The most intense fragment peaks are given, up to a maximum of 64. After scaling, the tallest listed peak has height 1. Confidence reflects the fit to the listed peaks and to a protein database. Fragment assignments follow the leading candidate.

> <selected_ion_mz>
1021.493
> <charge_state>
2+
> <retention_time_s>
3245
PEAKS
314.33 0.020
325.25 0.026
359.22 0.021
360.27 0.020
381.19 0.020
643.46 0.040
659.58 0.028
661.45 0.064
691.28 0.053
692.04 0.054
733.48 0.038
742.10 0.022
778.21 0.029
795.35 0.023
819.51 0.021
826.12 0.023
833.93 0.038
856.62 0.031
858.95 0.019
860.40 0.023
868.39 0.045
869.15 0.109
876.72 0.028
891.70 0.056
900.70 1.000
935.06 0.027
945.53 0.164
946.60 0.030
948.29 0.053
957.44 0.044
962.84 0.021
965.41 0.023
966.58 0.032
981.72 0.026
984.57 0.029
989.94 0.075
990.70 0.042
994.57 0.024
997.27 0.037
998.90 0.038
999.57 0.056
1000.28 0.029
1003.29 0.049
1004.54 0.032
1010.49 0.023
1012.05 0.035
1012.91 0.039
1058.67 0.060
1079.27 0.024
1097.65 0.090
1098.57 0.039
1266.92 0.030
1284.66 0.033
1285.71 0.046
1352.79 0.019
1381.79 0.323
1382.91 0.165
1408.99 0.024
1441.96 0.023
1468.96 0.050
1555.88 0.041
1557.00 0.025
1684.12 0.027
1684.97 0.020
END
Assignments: 359.22 (y3 +PQD); 733.48 (y6 +VM(ox)K); 945.53 (y8 +PD); 1058.67 (y9 +L); 1284.66 (y11 +PE); 1381.79 (y12 +P); 1468.96 (y13 +S); 900.70 (y16(2+) +PFS); 661.45 (b6); 984.57 (b9 +PPE); 1097.65 (b10 +L); 643.46 (b6-H2O); 966.58 (b9-H2O); 946.60 (y8 M+1); 1098.57 (b10 M+1); 1382.91 (y12 M+1)
Suggested sequence: IEPFSSPPELPDVM(ox)KPQD, probability 0.99
Modified residues: oxidation on M14
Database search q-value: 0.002
From protein: Elongin-B (Elob, P62869)
Protein positions: 90-107
Termini: one end was not made by the enzyme
Order not shown by the fragments: I1-E2, P3-S5, P8-E9, P11-D12, V13-K15, P16-D18

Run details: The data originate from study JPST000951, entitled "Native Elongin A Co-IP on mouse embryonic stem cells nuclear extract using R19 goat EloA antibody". organism=Mus musculus. Co-immunoprecipitation mass spectrometry was used to identify proteins associated with native Elongin A in mouse embryonic stem cell nuclear extract. Pull-downs with an anti-Elongin A antibody from wild-type cells were compared with the same pull-down from Elongin A null cells as a negative control, and each pull-down was cut into 5 gel sections. Conditions of this sample: strain: embryonic stem cells; material: nuclear extract; genotype: wild type; treatment: anti-Elongin A antibody pull-down; extract: co-immunoprecipitation, in-gel trypsin digest. Digestion protease: trypsin. Acquisition details: instrument LTQ Orbitrap Velos, fragmentation CID. MS2 resolution: low (0.5 m/z tolerance).